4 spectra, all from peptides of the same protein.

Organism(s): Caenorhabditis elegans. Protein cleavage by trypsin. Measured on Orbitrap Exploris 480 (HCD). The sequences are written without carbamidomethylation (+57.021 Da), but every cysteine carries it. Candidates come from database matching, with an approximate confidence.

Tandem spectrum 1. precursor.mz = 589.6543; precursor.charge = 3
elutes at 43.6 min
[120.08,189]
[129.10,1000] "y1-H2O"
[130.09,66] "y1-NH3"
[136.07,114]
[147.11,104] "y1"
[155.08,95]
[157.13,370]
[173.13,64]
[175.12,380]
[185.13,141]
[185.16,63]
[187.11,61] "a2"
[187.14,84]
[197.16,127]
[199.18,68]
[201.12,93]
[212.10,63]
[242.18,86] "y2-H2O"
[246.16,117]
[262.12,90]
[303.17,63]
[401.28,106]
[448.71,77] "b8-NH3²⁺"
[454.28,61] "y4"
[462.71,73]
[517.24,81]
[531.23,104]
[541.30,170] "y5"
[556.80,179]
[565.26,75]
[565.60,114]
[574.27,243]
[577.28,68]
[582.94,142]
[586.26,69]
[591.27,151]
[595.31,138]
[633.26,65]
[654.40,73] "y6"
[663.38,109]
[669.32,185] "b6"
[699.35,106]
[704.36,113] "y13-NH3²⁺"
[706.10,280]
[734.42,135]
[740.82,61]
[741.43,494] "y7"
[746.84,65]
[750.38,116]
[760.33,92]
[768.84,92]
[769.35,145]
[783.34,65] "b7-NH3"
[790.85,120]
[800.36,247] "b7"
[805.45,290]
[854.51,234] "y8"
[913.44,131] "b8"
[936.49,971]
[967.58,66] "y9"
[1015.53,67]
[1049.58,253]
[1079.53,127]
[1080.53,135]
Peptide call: DVKPDNMLISISGHIK (near certain)

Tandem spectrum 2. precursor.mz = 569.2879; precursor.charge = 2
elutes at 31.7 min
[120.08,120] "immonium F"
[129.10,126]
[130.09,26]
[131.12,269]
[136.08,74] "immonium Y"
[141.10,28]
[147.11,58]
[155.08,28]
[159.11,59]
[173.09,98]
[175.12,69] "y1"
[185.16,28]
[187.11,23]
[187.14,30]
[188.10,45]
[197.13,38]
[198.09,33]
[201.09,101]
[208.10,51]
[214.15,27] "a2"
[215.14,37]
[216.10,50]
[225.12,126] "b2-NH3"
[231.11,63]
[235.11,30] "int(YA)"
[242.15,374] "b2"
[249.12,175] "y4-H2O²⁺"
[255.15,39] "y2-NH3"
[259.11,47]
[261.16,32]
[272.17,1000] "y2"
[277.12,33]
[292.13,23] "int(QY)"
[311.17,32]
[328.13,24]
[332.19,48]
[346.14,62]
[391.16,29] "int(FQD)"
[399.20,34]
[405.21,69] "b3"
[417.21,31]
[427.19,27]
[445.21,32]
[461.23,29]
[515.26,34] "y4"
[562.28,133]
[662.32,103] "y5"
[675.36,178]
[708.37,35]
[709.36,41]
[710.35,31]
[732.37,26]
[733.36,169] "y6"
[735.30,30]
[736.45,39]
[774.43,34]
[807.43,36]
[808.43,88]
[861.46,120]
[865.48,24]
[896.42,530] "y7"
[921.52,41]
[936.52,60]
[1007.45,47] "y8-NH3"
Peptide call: LQYAFQDPR (near certain)

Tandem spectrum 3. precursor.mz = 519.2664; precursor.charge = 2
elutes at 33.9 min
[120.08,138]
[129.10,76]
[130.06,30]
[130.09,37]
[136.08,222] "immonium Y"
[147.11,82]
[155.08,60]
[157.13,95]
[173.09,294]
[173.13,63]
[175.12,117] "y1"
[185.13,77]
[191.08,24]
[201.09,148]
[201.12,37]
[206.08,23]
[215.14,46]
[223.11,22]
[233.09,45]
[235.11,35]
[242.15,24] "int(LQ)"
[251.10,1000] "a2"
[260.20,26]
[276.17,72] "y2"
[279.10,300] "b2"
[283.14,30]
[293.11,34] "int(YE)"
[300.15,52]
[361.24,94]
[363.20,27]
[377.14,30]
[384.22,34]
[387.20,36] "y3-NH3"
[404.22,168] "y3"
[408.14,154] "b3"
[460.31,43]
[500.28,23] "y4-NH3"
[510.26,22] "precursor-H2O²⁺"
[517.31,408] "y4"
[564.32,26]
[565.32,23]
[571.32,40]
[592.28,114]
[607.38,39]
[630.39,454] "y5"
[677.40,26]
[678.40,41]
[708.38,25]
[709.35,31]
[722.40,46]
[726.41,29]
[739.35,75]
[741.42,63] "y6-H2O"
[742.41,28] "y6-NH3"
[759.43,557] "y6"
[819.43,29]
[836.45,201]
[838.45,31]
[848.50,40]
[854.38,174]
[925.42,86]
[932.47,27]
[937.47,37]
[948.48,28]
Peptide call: DYELLQTR (near certain)

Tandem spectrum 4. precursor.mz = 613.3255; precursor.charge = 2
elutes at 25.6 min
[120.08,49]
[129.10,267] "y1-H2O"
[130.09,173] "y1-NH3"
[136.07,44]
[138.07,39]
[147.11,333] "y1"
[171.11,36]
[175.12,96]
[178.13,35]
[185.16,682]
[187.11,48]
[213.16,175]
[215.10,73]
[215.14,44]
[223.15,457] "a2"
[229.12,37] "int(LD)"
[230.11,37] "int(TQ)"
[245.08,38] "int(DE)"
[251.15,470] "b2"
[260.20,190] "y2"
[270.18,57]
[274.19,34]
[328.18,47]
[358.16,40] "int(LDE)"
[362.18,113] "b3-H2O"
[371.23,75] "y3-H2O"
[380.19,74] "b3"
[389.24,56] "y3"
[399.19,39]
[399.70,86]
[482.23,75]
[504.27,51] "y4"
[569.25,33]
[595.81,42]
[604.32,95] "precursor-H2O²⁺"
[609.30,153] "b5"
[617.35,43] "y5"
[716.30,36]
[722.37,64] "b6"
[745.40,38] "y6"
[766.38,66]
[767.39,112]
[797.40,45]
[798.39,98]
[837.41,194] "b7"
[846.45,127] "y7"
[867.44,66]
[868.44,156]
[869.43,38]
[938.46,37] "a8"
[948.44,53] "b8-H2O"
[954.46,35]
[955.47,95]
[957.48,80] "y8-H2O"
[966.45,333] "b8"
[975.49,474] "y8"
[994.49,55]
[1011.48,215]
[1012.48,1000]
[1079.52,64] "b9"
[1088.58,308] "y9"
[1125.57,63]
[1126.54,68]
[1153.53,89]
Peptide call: HLETQLDEIK (near certain)

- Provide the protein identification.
  Rho-associated protein kinase let-502 (let-502, P92199).

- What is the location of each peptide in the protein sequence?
  LQYAFQDPR (131-139), DVKPDNMLISISGHIK (190-205), DYELLQTR (576-583), HLETQLDEIK (791-800).

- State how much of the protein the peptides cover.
  4% (43 of 1173 residues).